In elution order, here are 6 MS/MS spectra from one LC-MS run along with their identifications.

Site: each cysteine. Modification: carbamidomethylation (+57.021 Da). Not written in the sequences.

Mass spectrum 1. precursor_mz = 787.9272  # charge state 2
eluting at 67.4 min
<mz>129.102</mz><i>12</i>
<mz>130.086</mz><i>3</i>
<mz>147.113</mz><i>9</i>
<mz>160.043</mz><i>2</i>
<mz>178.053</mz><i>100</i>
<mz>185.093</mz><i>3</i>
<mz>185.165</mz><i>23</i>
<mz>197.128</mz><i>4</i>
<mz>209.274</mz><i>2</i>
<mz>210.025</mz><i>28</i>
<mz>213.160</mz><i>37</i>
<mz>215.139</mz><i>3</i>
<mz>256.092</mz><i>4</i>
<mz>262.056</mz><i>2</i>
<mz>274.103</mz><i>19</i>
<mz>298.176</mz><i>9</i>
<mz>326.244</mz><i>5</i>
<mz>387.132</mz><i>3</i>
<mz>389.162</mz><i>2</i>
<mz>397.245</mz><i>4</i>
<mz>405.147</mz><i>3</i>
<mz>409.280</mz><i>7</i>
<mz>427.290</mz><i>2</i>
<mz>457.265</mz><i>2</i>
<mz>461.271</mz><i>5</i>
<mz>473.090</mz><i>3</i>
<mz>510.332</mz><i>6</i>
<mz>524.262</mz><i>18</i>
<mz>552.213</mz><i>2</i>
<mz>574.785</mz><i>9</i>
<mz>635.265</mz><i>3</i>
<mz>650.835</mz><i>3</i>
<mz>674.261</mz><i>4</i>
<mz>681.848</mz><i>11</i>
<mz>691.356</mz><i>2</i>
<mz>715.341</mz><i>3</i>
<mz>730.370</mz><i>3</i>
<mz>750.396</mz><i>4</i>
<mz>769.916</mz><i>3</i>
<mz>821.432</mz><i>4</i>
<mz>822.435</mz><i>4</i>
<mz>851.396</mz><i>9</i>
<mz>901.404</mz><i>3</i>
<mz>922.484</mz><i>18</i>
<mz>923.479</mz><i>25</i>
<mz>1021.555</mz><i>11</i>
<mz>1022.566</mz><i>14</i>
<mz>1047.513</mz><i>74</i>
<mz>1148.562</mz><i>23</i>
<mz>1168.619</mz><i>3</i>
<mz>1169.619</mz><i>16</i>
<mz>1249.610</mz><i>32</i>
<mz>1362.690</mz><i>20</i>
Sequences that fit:
1. IVLTTPVCTEKGEK - 99%
Fragment matches: 147.113 y1+; 461.271 y4+; 691.356 y6+; 851.396 y7+; 1047.513 y9+; 524.262 y9++; 1148.562 y10+; 574.785 y10++; 1249.610 y11+; 1362.690 y12+; 681.848 y12++; 213.160 b2+; 326.244 b3+; 427.290 b4+; 129.102 y1-H2O+; 130.086 y1-NH3+; 409.280 b4-H2O+; 510.332 b5-H2O+; 185.165 a2+; 197.128 internal PV; 215.139 internal LT; 298.176 internal TPV; 715.341 internal PVCTEK
Further peaks fit a co-eluting peptide: DGTMFVTASKDTTAK [z=2] - 274.103 b3+; 552.213 b5+; 750.396 y7+; 821.432 y8+; 922.484 y9+; 1021.555 y10+; 1168.619 y11+

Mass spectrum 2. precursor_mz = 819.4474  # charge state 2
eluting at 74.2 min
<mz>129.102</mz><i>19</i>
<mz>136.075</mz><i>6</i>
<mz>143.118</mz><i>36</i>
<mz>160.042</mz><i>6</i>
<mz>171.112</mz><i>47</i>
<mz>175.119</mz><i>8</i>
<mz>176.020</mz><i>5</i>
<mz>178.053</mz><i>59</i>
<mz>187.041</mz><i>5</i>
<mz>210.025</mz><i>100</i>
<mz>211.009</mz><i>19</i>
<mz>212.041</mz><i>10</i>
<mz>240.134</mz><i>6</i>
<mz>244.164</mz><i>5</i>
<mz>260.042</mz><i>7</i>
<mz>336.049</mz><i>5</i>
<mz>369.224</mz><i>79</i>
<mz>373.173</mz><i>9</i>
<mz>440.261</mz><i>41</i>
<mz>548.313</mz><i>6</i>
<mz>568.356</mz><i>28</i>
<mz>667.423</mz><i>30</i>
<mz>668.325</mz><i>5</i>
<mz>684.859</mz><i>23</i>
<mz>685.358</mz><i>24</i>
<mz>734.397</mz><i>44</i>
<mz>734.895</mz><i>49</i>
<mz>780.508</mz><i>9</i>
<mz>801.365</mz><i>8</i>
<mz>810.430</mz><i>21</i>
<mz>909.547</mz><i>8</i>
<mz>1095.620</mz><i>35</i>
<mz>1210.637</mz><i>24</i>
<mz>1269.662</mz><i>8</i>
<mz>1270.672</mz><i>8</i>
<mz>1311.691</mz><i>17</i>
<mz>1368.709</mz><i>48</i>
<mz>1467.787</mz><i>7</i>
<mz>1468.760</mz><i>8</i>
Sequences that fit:
1. AVVGTDGEEIVKAPPR - 99%
Fragment matches: 175.119 y1+; 369.224 y3+; 440.261 y4+; 568.356 y5+; 667.423 y6+; 780.508 y7+; 909.547 y8+; 1095.620 y10+; 548.313 y10++; 1210.637 y11+; 1311.691 y12+; 1368.709 y13+; 684.859 y13++; 1467.787 y14+; 734.397 y14++; 171.112 b2+; 1269.662 b13+; 143.118 a2+; 373.173 internal VGTD; 685.358 y13++ isotope; 734.895 y14++ isotope; 1270.672 b13+ isotope

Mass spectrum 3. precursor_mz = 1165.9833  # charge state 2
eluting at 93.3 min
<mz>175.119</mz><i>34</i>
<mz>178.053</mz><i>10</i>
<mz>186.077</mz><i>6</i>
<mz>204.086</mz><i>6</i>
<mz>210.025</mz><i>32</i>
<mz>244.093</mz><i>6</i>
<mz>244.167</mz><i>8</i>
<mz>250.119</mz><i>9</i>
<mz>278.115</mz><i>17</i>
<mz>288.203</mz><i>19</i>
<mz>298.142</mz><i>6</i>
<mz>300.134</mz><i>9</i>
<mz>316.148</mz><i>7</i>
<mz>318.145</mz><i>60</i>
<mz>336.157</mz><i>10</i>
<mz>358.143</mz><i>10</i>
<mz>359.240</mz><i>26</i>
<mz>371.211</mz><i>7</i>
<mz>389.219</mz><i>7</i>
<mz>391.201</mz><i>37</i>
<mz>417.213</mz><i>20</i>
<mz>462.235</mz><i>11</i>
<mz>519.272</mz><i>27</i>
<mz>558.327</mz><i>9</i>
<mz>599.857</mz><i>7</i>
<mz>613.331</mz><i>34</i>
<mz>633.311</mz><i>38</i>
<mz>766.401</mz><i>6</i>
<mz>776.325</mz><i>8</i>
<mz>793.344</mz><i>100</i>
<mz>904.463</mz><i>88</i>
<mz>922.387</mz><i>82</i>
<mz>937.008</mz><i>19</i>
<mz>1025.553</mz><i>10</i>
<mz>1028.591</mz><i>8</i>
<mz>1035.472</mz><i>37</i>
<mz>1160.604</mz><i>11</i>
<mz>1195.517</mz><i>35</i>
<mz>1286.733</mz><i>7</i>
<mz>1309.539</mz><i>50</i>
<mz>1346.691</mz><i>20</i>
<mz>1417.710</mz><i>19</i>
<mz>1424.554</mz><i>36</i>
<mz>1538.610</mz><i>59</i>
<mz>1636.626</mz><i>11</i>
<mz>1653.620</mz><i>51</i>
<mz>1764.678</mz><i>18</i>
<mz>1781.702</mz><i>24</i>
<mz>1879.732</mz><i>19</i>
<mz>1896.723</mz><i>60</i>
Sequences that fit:
1. FSTVDQDNDNCLECNCALR - 90%
Fragment matches: 175.119 y1+; 288.203 y2+; 359.240 y3+; 519.272 y4+; 633.311 y5+; 922.387 y7+; 1035.472 y8+; 1195.517 y9+; 1309.539 y10+; 1424.554 y11+; 1653.620 y13+; 1781.702 y14+; 1896.723 y15+; 336.157 b3+; 793.344 b7+; 1538.610 b13+; 1636.626 y13-NH3+; 1764.678 y14-NH3+; 318.145 b3-H2O+; 417.213 b4-H2O+; 244.093 internal DQ; 298.142 internal TVD-H2O; 316.148 internal TVD

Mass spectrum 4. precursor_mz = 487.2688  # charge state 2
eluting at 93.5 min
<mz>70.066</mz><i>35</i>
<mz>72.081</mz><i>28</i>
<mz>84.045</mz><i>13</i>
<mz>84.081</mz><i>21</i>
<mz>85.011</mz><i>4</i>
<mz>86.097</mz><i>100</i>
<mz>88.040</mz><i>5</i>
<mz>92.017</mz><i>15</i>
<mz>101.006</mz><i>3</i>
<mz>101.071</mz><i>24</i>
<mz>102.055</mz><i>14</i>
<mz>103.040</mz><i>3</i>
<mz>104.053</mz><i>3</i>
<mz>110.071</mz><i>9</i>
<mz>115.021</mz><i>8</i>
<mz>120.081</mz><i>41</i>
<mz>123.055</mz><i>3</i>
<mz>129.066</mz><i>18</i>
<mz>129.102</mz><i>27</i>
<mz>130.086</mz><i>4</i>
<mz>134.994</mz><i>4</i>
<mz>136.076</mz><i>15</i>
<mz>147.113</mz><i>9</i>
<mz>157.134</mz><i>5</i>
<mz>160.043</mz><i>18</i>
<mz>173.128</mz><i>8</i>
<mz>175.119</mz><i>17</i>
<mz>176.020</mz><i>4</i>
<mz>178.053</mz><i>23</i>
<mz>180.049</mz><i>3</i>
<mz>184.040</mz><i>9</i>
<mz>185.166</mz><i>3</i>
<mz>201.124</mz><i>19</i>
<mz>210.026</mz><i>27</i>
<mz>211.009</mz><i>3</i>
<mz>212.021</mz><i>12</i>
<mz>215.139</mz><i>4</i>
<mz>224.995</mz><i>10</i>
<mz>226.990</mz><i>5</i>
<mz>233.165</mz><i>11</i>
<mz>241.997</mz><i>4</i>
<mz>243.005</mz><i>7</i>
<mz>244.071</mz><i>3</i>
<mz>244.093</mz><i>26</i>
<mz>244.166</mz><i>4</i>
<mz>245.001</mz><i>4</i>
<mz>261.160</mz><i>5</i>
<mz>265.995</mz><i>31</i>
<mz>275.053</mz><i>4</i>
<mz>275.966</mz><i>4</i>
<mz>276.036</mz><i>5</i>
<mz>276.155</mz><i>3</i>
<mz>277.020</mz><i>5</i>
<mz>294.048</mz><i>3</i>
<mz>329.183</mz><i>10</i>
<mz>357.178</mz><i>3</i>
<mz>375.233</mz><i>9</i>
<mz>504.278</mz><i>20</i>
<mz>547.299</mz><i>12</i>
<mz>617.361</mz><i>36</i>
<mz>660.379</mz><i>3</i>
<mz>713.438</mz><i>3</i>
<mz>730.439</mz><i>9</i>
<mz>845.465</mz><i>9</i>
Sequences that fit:
1. GADIIESLR - 99%
Fragment matches: 175.119 y1+; 375.233 y3+; 504.278 y4+; 617.361 y5+; 730.439 y6+; 845.465 y7+; 129.066 b2+; 244.093 b3+; 357.178 b4+; 101.071 a2+; 329.183 a4+; 84.045 Imm-E-H2O; 86.097 Imm-L/I; 88.040 Imm-D; 102.055 Imm-E

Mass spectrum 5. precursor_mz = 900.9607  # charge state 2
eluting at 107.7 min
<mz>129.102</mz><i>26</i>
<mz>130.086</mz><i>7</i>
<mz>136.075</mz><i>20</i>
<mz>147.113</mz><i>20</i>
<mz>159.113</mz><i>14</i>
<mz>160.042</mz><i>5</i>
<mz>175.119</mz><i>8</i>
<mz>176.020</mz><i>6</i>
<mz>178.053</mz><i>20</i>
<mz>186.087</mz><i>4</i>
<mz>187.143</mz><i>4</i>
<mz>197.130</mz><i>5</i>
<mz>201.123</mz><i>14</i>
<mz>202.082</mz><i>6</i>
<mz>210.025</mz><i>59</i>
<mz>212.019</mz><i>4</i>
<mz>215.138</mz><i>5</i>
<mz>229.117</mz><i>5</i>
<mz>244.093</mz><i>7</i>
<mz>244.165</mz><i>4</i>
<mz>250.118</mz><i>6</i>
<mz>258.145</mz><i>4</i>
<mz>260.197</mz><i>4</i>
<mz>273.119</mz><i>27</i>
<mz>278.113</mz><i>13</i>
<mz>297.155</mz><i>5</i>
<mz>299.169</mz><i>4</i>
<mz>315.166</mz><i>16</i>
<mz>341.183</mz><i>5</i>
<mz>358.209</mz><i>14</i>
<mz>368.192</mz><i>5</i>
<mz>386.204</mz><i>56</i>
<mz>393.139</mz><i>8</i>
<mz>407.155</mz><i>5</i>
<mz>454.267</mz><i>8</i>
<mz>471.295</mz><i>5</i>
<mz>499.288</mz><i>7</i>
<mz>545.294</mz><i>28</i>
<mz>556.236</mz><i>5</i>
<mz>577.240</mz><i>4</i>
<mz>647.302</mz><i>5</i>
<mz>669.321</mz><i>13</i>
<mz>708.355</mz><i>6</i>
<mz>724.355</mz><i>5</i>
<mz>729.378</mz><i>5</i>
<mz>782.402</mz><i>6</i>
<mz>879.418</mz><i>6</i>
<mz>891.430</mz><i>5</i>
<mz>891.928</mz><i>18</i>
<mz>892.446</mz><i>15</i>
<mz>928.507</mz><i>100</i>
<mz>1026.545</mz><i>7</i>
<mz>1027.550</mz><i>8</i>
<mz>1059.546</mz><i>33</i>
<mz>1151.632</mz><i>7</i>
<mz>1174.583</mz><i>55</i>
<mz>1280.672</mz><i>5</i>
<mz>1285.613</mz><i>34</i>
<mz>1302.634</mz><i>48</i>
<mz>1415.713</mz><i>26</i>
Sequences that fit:
1. ISNALQDMPSNEQLIK - 99%
Fragment matches: 147.113 y1+; 260.197 y2+; 928.507 y8+; 1059.546 y9+; 1174.583 y10+; 1302.634 y11+; 1415.713 y12+; 708.355 y12++; 201.123 b2+; 315.166 b3+; 386.204 b4+; 499.288 b5+; 129.102 y1-H2O+; 130.086 y1-NH3+; 1285.613 y11-NH3+; 297.155 b3-H2O+; 368.192 b4-H2O+; 724.355 b7-H2O+; 358.209 a4+; 471.295 a5+; 892.446 parent-NH3++; 186.087 internal NA; 202.082 internal SN; 244.093 internal QD; 273.119 internal SNA; 299.169 internal NAL; 556.236 internal PSNEQ; 669.321 internal PSNEQL

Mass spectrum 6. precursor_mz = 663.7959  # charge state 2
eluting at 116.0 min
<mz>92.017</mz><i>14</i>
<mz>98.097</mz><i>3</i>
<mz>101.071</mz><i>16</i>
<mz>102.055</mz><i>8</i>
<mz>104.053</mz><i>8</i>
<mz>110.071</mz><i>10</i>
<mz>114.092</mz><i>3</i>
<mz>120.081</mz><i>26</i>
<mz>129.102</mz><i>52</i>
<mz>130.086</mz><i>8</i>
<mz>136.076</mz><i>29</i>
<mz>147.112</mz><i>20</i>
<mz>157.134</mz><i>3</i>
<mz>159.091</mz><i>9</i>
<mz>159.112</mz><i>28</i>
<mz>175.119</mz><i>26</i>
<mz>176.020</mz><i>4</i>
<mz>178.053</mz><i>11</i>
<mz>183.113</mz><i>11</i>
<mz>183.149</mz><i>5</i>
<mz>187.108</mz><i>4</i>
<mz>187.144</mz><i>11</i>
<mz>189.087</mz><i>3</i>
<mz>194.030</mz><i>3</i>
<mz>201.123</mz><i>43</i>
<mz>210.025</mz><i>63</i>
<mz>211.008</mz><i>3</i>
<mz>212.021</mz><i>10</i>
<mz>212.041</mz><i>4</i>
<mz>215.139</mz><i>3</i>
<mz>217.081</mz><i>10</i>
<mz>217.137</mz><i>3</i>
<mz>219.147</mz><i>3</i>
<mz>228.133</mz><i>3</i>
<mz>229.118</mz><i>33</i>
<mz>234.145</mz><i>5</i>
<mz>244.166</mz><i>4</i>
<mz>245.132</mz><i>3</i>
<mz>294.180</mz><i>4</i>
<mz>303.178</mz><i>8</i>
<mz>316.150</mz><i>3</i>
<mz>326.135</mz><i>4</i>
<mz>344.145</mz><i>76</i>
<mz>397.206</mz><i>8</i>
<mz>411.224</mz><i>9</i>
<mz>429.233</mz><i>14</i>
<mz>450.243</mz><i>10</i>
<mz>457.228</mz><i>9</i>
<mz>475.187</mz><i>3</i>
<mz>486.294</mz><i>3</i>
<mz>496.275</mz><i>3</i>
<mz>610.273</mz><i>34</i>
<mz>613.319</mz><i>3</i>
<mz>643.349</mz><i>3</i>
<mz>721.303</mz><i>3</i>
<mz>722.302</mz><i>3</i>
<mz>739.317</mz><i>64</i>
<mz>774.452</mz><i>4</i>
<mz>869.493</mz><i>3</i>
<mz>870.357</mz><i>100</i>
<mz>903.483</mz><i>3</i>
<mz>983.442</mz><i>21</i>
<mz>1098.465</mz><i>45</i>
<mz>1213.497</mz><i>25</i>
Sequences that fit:
1. LDDLMECFQR - 99%
Fragment matches: 175.119 y1+; 303.178 y2+; 450.243 y3+; 610.273 y4+; 739.317 y5+; 870.357 y6+; 983.442 y7+; 1098.465 y8+; 1213.497 y9+; 229.118 b2+; 344.145 b3+; 457.228 b4+; 721.303 y5-H2O+; 326.135 b3-H2O+; 201.123 a2+; 316.150 a3+; 429.233 a4+; 217.137 internal LM-CO; 245.132 internal LM; 475.187 internal DDLM; 101.071 Imm-Q; 102.055 Imm-E; 104.053 Imm-M; 120.081 Imm-F

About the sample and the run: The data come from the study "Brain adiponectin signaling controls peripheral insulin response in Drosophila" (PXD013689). The sample was sourced from Drosophila melanogaster. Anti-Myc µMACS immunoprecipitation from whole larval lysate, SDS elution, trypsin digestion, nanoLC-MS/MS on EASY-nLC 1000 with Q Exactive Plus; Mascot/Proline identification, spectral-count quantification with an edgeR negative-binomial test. The sample: material: whole larvae lysate; extract: anti-Myc immunoprecipitation. The peptides result from digestion with trypsin.